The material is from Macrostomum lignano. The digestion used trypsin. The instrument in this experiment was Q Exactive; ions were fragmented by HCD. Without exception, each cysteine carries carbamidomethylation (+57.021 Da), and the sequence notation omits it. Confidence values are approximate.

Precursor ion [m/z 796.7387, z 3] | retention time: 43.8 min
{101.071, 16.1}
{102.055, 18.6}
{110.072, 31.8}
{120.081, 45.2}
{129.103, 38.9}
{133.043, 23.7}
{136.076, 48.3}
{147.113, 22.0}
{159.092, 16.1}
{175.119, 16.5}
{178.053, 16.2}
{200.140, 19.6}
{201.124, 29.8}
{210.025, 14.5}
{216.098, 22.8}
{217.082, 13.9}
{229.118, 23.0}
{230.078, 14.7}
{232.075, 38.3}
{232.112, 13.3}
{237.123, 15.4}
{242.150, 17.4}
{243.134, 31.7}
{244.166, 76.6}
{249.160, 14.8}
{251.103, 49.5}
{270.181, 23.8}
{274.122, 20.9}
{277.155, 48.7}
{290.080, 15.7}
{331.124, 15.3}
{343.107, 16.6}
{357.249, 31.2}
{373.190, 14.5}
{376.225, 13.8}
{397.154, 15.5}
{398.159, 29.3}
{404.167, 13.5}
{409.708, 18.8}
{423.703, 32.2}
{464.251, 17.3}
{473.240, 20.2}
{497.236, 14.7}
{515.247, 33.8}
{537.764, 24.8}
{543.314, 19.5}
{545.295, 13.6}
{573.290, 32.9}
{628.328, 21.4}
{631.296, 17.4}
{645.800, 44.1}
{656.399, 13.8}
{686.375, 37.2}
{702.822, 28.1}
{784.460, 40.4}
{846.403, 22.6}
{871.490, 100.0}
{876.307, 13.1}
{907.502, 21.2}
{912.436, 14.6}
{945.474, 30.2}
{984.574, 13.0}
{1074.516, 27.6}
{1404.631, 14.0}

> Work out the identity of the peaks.
871.490 y9, 244.166 y2, 645.800 b12^2, 784.460 y8, 129.103 y1-H2O, 686.375 b7, 573.290 b6, 423.703 b8^2, 110.072 Imm-H, 357.249 y3, 945.474 b9, 201.124 int. IS, 702.822 b13^2, 1074.516 b10, 537.764 b10^2, 133.043 Imm-C(cam), 229.118 int. VE, 216.098 int. SGA, 846.403 b8, 147.113 y1, 274.122 int. IC, 473.240 b9^2, 543.314 y5, 102.055 Imm-E, 242.150 int. GAI, 101.071 a2, 331.124 int. TDN, 230.078 int. DN, 373.190 int. ICV, 1404.631 b13, 217.082 int. TD, 656.399 y6, 545.295 a6, 984.574 y10

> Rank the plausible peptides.
#1 AGGIHHICVETDNISGAIADLPK (99%)